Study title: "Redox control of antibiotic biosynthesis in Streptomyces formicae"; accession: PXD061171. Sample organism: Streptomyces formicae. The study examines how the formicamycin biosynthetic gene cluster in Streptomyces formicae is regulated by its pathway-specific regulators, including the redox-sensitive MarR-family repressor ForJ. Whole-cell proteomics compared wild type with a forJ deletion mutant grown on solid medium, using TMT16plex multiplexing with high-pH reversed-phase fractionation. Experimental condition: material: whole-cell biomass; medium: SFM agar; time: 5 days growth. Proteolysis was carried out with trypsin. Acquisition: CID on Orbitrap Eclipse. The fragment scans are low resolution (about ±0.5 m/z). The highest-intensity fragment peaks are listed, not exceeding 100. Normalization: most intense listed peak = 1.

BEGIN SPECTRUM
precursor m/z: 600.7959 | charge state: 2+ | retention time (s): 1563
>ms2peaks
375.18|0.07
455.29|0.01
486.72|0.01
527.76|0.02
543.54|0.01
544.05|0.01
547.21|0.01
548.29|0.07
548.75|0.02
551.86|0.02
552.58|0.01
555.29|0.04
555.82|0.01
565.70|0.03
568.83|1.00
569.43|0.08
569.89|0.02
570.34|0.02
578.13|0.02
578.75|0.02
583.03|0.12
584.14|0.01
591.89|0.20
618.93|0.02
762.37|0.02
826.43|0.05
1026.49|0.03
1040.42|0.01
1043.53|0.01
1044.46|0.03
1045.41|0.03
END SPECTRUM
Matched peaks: 375.18 [y3], 826.43 [b5], 1026.49 [b7], 591.89 [precursor-H2O++]
ID: (tmtpro)-M(ox)GTTDAER - 0.90
PTMs: a TMTpro tag on the N-terminus and oxidation on M1
Formula: C41[13C]7H82N12[15N]2O19S
Precursor error: -0.4 ppm
Intensity explained: 17%
Organism: Streptomyces formicae
Residues whose order the peaks leave open: M1-D5, A6-E7